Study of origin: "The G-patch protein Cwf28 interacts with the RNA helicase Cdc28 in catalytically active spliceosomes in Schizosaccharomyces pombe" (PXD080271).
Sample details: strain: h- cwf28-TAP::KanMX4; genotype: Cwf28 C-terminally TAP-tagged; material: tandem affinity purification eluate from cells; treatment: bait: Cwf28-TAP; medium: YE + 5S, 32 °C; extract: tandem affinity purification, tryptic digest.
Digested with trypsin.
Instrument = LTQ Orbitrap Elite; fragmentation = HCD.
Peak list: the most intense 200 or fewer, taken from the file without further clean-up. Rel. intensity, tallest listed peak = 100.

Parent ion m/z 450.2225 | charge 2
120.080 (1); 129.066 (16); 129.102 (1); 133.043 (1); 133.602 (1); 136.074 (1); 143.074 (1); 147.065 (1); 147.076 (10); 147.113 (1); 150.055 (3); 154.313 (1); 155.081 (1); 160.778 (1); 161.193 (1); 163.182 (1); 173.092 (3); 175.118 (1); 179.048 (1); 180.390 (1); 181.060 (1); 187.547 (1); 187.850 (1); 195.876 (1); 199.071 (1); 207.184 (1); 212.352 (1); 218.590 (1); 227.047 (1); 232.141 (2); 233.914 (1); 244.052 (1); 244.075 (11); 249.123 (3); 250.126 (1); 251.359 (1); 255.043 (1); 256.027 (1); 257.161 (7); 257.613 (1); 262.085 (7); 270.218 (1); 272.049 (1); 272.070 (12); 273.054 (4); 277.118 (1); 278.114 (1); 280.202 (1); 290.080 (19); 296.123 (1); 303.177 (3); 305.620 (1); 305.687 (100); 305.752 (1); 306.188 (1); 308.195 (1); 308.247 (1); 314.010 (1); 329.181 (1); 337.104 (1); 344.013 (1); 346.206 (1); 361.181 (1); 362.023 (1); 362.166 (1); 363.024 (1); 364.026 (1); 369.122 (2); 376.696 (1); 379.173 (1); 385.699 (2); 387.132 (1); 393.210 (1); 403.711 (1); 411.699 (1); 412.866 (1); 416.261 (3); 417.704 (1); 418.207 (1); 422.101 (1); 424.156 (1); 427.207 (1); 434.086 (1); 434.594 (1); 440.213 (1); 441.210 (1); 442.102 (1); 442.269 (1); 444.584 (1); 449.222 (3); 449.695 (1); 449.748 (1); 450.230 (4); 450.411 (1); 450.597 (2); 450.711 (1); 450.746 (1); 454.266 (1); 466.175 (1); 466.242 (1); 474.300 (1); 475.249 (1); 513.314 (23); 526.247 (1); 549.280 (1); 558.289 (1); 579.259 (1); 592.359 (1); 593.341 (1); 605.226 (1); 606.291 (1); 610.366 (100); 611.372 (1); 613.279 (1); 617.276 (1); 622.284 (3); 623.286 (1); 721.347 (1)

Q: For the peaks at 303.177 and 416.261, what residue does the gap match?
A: The residue mass of leucine or isoleucine (L/I) is 113.084, which matches the gap of 113.084.

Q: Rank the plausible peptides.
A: EC[+57.0215]PPLAGR
Estimated probability: 99%

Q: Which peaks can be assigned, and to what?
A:
| m/z | ion |
|---|---|
| 175.118 | y1+ |
| 232.141 | y2+ |
| 303.177 | y3+ |
| 416.261 | y4+ |
| 513.314 | y5+ |
| 257.161 | y5++ |
| 610.366 | y6+ |
| 305.687 | y6++ |
| 385.699 | y7++ |
| 290.080 | b2+ |
| 387.132 | b3+ |
| 593.341 | y6-NH3+ |
| 272.070 | b2-H2O+ |
| 369.122 | b3-H2O+ |
| 466.175 | b4-H2O+ |
| 579.259 | b5-H2O+ |
| 262.085 | a2+ |
| 129.066 | internal AG |
| 308.195 | internal PPL |
| 133.043 | immonium C(cam) |
| 306.188 | y6++ isotope |
| 611.372 | y6+ isotope |

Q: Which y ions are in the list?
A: y1, y2, y3, y4, y5, y6 and y7.

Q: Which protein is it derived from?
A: Pre-mRNA-splicing factor prp12 (prp12, Q9UTT2), residues 1141 to 1148.

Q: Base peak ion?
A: The m/z 305.687 peak is y6++, meaning the last 6 residues (PPLAGR), charge 2+.